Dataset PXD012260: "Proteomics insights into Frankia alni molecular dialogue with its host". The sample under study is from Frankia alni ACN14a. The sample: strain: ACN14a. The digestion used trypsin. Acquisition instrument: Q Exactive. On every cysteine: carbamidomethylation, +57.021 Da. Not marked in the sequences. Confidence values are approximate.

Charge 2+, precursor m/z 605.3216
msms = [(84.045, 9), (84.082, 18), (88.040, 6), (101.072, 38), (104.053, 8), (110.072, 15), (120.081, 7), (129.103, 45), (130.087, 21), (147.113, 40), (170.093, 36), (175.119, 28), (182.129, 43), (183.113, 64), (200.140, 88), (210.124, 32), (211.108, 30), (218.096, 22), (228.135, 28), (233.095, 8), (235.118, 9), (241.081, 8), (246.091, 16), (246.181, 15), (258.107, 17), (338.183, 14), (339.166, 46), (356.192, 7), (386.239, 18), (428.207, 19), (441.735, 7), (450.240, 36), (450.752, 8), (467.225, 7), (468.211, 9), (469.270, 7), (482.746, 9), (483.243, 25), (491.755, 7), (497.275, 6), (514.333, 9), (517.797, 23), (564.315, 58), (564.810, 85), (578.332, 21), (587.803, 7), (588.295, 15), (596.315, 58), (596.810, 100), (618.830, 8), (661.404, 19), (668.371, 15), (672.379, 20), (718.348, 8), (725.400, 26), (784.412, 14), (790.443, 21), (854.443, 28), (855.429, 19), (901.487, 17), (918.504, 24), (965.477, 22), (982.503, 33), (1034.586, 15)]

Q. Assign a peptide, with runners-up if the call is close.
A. QVQEFKGM(+15.99)VK
ID confidence: almost certain
Next best: none found

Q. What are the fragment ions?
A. imm. E-H2O = 84.045 | imm. K-NH3 = 84.082 | a1+ = 101.072 | imm. M = 104.053 | imm. F = 120.081 | y1-H2O+ = 129.103 | y1-NH3+ = 130.087 | y1+ = 147.113 | a2+ = 200.140 | b2-H2O+ = 210.124 | b2-NH3+ = 211.108 | b2+ = 228.135 | y2+ = 246.181 | internal QE = 258.107 | b3-H2O+ = 338.183 | b3-NH3+ = 339.166 | b3+ = 356.192 | y4-CH4SO+ = 386.239 | y4+ = 450.240 | b4-H2O+ = 467.225 | b4-NH3+ = 468.211 | y8-H2O++ = 482.746 | y8-NH3++ = 483.243 | y8++ = 491.755 | y5-CH4SO+ = 514.333 | y5+ = 578.332 | p-H2O++ = 596.315 | p-NH3++ = 596.810 | y6-CH4SO+ = 661.404 | y6+ = 725.400 | y7-CH4SO+ = 790.443 | y7+ = 854.443 | y8-CH4SO+ = 918.504 | y8-NH3+ = 965.477 | y8+ = 982.503

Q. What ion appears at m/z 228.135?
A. m/z 228.135 is b2+: the first 2 residues (QV), charge 1+.

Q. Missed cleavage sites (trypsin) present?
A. The number of missed sites is 1: after K6.

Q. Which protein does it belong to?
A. Isoamylase (iam, Q0RNW9), residues 272 to 281.